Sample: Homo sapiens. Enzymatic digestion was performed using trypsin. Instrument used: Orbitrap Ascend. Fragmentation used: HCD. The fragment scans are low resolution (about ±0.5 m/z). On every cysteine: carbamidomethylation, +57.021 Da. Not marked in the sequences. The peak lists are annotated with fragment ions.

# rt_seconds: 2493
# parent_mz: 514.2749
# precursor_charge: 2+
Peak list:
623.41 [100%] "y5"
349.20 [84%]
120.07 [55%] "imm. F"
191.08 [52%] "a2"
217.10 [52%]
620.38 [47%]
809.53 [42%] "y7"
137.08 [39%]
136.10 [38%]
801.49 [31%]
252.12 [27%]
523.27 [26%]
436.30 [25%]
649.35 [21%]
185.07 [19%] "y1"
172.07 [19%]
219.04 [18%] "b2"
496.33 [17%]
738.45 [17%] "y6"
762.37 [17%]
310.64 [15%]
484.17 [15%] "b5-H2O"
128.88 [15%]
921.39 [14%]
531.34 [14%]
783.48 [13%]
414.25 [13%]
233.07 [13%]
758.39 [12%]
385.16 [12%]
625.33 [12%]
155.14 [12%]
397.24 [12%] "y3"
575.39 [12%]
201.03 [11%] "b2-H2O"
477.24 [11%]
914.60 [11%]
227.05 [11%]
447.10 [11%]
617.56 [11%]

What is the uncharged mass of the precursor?
Subtract 1.00728 from the m/z and multiply the result by 2: 1026.535 Da.

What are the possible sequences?
  AFADPEVLR[Label:13C(6)15N(4)] (high)